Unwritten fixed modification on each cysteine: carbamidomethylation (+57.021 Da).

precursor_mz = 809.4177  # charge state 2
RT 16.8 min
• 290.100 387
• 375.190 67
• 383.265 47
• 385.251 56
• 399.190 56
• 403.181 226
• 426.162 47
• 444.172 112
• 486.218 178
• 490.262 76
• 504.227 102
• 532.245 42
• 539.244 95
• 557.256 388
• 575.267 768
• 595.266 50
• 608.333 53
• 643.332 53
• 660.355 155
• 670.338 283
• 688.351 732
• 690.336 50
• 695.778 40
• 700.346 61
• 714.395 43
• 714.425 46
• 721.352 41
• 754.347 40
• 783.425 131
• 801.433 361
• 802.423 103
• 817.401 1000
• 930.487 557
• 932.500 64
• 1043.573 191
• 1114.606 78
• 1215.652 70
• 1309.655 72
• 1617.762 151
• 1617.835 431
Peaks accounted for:
y(4) 490.262
y(7) 817.401
y(8) 930.487
y(9) 1043.573
y(10) 1114.606
y(11) 1215.652
y(11)++ 608.333
b(3) 290.100
b(4) 403.181
b(5) 504.227
b(6) 575.267
b(7) 688.351
b(8) 801.433
b(5)-H2O 486.218
b(6)-H2O 557.256
b(7)-H2O 670.338
b(8)-H2O 783.425
a(4) 375.190
a(7) 660.355
prec 1617.835
Call: SSDITAILPTEQSQK
Chance of being right: 99%
Runners-up: none close
Formula: C68H116N18O27; Theoretical neutral mass: 1616.8257 Da; Precursor mass error: -3.0 ppm; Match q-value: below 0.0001; Protein: Vacuolar morphogenesis protein 6 (VAM6, Q07468); Species: Saccharomyces cerevisiae; Observed mass: 1616.821 Da

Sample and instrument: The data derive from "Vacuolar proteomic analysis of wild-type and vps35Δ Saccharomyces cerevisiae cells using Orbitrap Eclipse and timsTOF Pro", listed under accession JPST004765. The biological source of the sample is Saccharomyces cerevisiae. Sample conditions: strain: BY4741; material: isolated vacuoles; genotype: wild type; time: stationary phase. Proteolytic enzyme: trypsin.